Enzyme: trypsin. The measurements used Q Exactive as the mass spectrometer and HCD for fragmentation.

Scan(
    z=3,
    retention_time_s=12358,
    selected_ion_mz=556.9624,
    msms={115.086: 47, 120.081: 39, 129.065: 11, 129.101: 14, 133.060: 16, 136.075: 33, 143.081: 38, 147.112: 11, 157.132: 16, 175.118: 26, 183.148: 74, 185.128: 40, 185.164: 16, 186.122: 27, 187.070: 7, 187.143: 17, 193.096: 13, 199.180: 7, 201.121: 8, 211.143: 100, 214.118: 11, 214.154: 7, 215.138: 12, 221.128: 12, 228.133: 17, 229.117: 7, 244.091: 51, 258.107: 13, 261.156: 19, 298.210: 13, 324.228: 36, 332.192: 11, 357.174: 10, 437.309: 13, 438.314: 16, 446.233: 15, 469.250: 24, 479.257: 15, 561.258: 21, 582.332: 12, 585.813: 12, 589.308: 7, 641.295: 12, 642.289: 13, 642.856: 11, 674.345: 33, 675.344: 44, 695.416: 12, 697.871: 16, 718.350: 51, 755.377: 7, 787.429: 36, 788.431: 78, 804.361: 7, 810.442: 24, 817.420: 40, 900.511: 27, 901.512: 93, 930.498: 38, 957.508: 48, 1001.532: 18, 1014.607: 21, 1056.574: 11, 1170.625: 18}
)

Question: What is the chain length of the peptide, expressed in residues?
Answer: A total of 15 residues.

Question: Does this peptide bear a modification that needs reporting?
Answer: No reportable modification.

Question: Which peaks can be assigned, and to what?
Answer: y1 +K at 147.11, y2 +N at 261.16, y3 +A at 332.19, y4 +H at 469.25, y5 +L at 582.33, y6 +L at 695.42, y7 +D at 810.44, y8 +F at 957.51, y8++ at 479.26, y9 +V at 1056.57, y10 +N at 1170.63, y10++ at 585.81, b2 +AA at 143.08, b3 +D at 258.11, y1-H2O at 129.10, y12-NH3++ at 697.87, y13-NH3++ at 755.38, a2 at 115.09, internal DQL at 357.17, Imm-F at 120.08

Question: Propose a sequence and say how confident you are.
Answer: AADQLNVFDLLHANK 99%

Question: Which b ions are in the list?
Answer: b2 and b3.

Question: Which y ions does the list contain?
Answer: y1, y2, y3, y4, y5, y6, y7, y8, y9 and y10.